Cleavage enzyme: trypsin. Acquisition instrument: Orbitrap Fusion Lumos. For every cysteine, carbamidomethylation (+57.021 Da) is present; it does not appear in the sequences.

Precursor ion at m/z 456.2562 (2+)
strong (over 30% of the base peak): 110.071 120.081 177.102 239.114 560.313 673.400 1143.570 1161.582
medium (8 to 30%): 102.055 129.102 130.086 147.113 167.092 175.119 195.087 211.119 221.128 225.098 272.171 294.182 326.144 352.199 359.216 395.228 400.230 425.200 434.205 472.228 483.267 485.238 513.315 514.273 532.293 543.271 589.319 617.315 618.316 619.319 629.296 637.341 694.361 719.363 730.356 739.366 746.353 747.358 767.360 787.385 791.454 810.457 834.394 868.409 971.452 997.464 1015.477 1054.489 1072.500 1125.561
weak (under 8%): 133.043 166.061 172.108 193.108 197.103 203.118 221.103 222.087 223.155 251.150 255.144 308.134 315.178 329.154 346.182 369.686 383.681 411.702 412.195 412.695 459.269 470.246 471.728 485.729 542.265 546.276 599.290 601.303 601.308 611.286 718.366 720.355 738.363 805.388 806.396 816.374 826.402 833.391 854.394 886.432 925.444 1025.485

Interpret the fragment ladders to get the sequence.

The 2+ precursor at m/z 456.2562 corresponds to a neutral mass of 910.498 Da.

Take water plus a proton (19.018) as the start and read the y series from the C-terminus:
y1 175.119: +156.101 = R
y3 346.182: +171.063 = maybe G + N; order not shown
y4 459.269: +113.087 = L/I
y5 560.313: +101.044 = T
y6 673.400: +113.087 = L/I
y7 810.457: +137.057 = H
Delta (MH+ - last y): 101.05 = T

The b ladder begins at 1.007 (a proton) and is read from the N-terminus:
b2 239.114: +238.107 = maybe H + T; order not shown
b3 352.199: +113.085 = L/I

Result: THLTL<gap 171.063>R, incomplete where a mass is shown. Leu and Ile weigh the same, so both are written L.

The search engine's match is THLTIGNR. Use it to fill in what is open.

- GN: calculated 171.064, observed 171.063
Its calculated mass is 910.498 Da, and the precursor gives 910.498.

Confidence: 99%
Ion assignments: 110.071 -> immonium H; 175.119 -> y1; 211.119 -> a2; 221.103 -> b2-H2O; 239.114 -> b2; 329.154 -> y3-NH3; 346.182 -> y3; 352.199 -> b3; 459.269 -> y4; 560.313 -> y5; 673.400 -> y6; 720.355 -> b7-NH3; 810.457 -> y7